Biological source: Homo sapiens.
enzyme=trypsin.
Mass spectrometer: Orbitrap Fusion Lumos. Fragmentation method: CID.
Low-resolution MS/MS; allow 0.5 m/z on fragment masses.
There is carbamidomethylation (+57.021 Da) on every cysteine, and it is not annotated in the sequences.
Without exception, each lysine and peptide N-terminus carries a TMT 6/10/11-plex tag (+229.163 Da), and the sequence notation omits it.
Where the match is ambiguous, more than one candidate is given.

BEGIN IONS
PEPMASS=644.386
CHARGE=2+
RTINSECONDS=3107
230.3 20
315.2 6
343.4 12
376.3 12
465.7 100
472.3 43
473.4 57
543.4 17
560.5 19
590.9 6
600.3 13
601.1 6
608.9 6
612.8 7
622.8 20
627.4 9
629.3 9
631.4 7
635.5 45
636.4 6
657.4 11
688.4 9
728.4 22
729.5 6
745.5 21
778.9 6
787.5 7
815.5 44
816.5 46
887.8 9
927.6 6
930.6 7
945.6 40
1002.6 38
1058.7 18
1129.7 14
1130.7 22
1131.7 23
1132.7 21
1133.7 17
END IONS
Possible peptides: {"LEAGGASPK": 0.99}
PTMs: only the fixed ones
Formula: C51[13C]8H100N12[15N]2O17
Intensity explained: 55%
Bond coverage: 8 of 8
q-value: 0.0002
Protein match: Uncharacterized protein C6orf47 (C6orf47, O95873)
Protein positions: 106-114
Taxon: Homo sapiens
Neutral mass: 1286.757 Da
Order not fixed by the main ion series: none
Peak labels: a1+ at 315.2, b1+ at 343.4, y1+ at 376.3, b2+ at 472.3, y2+ at 473.4, b3+ at 543.4, y3+ at 560.5, b4+ at 600.3, y4+ at 631.4, parent-H2O++ at 635.5, b5+ at 657.4, y5+ at 688.4, b6+ at 728.4, b6+ iso1 at 729.5, y6+ at 745.5, a7+ at 787.5, b7+ at 815.5, y7+ at 816.5, y8-H2O+ at 927.6, y8+ at 945.6